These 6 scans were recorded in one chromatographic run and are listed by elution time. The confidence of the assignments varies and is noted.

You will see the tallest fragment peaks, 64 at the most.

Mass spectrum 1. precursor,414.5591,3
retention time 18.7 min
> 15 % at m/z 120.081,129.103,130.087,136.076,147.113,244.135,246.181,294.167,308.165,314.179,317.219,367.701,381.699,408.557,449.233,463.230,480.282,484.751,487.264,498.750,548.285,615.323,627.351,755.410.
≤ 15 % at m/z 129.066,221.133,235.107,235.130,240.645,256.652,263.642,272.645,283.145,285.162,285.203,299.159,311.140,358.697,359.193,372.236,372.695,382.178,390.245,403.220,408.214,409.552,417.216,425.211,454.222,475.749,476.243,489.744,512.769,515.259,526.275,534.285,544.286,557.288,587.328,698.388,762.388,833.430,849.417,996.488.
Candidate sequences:
1. RKSDGAFYAVK: confident
Peak identities: imm(F) at 120.081, internal-GA at 129.066, y1-H2O at 129.103, y1-NH3 at 130.087, imm(Y) at 136.076, y1 at 147.113, internal-YA at 235.107, b4-H2O(2+) at 235.130, y4(2+) at 240.645, b4(2+) at 244.135, y2 at 246.181, b5-H2O(2+) at 263.642, b5(2+) at 272.645, internal-FY-CO at 283.145, b2 at 285.203, b6-H2O(2+) at 299.159, b6(2+) at 308.165, internal-FY at 311.140, y5(2+) at 314.179, y3 at 317.219, b3 at 372.236, b7-H2O(2+) at 372.695, b7(2+) at 381.699, internal-AFY at 382.178, prec-H2O(3+) at 408.557, b8-H2O(2+) at 454.222, b8(2+) at 463.230, y4 at 480.282, b4 at 487.264, b9-H2O(2+) at 489.744, b9(2+) at 498.750, b5-H2O at 526.275, y10-H2O(2+) at 534.285, b5 at 544.286, b10(2+) at 548.285, a6 at 587.328, b6 at 615.323, y5 at 627.351, y6 at 698.388, y7 at 755.410, b7 at 762.388, b9 at 996.488

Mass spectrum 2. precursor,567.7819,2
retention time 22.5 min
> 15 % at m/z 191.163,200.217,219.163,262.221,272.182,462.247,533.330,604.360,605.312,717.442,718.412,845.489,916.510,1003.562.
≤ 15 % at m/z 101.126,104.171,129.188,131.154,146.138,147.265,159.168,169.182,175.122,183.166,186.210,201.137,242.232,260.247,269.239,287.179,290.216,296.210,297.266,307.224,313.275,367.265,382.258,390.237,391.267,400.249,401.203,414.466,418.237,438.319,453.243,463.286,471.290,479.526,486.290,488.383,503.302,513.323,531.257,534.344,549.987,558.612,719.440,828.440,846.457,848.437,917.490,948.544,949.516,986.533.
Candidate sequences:
1. MSAQLAAAESR: tentative
Peak identities: y1 at 175.122, b5 at 531.257

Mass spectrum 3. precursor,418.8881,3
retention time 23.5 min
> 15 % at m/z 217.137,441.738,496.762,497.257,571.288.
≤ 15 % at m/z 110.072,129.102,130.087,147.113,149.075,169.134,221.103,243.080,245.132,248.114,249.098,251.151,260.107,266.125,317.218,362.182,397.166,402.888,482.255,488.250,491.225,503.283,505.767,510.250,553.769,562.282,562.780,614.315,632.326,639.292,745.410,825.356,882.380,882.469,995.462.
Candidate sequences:
1. IMQHLEGEGLK: confident
Peak identities: imm(H) at 110.072, y1-H2O at 129.102, y1-NH3 at 130.087, y1 at 147.113, a2 at 217.137, b2 at 245.132, internal-HL at 251.151, internal-MQ at 260.107, internal-QH at 266.125, y3 at 317.218, internal-MQH at 397.166, y8(2+) at 441.738, a4 at 482.255, y9-H2O(2+) at 496.762, y9-NH3(2+) at 497.257, y5 at 503.283, y9(2+) at 505.767, b4 at 510.250, y10-H2O(2+) at 562.282, y10-NH3(2+) at 562.780, y10(2+) at 571.288, y6-H2O at 614.315, y6 at 632.326, y7 at 745.410, y8 at 882.469, b9 at 995.462

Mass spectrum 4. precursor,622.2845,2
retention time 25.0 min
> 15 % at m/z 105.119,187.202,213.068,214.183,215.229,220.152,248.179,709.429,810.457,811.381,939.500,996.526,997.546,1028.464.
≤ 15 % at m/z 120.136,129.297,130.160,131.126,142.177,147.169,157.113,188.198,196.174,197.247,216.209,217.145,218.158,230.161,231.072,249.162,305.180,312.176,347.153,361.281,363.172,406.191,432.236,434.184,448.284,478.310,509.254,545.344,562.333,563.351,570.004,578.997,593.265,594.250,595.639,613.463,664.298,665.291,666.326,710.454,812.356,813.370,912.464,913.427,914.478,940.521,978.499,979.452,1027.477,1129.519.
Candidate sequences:
1. SC(+57.02)GETFNSITK: tentative
Peak identities: y4 at 448.284, y9-H2O at 978.499

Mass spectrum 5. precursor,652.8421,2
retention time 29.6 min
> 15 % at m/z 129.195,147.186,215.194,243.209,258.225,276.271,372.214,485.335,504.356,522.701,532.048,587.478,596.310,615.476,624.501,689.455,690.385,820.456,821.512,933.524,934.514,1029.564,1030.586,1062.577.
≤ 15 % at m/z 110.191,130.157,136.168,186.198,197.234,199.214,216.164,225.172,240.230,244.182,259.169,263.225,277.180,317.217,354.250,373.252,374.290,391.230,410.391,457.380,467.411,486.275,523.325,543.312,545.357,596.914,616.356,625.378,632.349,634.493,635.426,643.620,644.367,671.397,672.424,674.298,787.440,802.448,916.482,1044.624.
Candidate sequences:
1. LEELMGKIDEK: fairly confident
Peak identities: y10(2+) at 596.310, y5 at 632.349, y8-NH3 at 916.482, y8 at 933.524

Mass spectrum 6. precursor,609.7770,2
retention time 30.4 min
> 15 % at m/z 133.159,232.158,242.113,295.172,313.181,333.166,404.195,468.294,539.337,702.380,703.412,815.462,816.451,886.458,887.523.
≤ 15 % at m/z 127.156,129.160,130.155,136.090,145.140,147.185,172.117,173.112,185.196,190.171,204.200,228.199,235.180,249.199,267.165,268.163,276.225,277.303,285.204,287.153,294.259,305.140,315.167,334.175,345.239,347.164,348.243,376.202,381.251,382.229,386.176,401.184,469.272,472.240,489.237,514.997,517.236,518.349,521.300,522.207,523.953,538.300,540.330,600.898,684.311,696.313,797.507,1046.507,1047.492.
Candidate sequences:
1. GDC(+57.02)ALYASSFK: tentative
Peak identities: y8 at 886.458, y9 at 1046.507

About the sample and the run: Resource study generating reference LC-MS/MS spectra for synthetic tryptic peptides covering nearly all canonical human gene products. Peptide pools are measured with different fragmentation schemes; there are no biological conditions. Sample conditions: run type: standard. The fragments were produced by HCD. Origin: chemical peptide synthesis.